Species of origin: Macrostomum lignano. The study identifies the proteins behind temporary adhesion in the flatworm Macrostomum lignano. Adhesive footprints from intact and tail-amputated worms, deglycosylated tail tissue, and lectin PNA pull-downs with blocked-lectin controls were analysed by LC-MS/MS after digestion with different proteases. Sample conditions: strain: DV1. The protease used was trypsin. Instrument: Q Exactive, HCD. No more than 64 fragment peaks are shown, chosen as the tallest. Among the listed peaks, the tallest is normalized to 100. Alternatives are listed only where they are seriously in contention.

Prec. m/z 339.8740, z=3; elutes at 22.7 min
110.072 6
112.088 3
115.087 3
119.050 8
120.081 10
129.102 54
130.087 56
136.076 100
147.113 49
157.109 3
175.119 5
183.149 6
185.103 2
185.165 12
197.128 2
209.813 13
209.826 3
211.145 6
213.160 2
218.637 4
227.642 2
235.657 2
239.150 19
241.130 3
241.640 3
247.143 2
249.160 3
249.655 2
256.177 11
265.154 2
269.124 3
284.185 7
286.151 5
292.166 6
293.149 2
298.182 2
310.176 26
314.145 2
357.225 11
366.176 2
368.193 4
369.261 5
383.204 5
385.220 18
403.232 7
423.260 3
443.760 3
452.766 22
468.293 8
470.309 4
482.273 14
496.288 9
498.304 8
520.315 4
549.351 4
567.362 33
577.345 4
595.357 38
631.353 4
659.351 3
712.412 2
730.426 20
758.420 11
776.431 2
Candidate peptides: {"IVREPLYK": "99%"}
PTMs: none
Observed mass: 1016.600 Da
Residues the ladder does not order: none
Peak labels: y1 at 147.113 | y2 at 310.176 | y3 at 423.260 | y4 at 520.315 | y6++ at 403.232 | y7++ at 452.766 | b2 at 213.160 | b3 at 369.261 | b4 at 498.304 | b4++ at 249.655 | b5 at 595.357 | b5++ at 298.182 | y1-H2O at 129.102 | y1-NH3 at 130.087 | y2-H2O at 292.166 | y2-NH3 at 293.149 | y7-H2O++ at 443.760 | b5-H2O at 577.345 | a2 at 185.165 | a4 at 470.309 | a5 at 567.362 | int(PL-CO) at 183.149 | int(PL) at 211.145 | int(VR) at 256.177 | int(RE) at 286.151 | int(REP) at 383.204 | int(VRE) at 385.220 | int(VREP) at 482.273 | int(REPL) at 496.288 | Imm-R-NH3 at 112.088 | Imm-Y at 136.076